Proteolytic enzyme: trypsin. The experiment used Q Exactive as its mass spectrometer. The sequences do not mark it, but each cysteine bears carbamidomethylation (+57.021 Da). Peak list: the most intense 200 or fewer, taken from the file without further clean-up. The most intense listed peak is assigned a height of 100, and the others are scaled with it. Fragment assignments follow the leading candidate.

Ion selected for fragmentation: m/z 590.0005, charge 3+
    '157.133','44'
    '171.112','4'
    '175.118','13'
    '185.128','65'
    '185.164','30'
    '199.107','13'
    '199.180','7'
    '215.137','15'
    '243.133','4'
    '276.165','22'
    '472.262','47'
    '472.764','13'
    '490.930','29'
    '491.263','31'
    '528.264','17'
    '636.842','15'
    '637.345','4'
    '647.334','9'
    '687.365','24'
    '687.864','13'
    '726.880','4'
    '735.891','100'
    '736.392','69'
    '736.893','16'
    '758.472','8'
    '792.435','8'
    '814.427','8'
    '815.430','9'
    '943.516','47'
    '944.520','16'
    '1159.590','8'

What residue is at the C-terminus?
Residue: arginine (R).

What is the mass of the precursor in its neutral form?
From (m/z − 1.00728) × 3 we get 1766.980 Da.

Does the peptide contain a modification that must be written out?
Modifications to report: none.

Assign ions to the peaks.
175.118 (y1); 276.165 (y2); 647.334 (y5); 943.516 (y8); 472.262 (y8(2+)); 1159.590 (y10); 636.842 (y11(2+)); 687.365 (y12(2+)); 735.891 (y13(2+)); 490.930 (y13(3+)); 792.435 (y14(2+)); 185.128 (b2); 726.880 (y13-H2O(2+)); 157.133 (a2); 171.112 (int PT-CO); 199.107 (int PT); 215.137 (int TL); 243.133 (int IE); 528.264 (int PTLTD); 472.764 (y8(2+) M+1); 491.263 (y13(3+) M+1); 637.345 (y11(2+) M+1); 687.864 (y12(2+) M+1); 736.392 (y13(2+) M+1); 736.893 (y13(2+) M+2); 944.520 (y8 M+1)

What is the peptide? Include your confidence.
  ALLPTLTDPAKIEETR: 0.99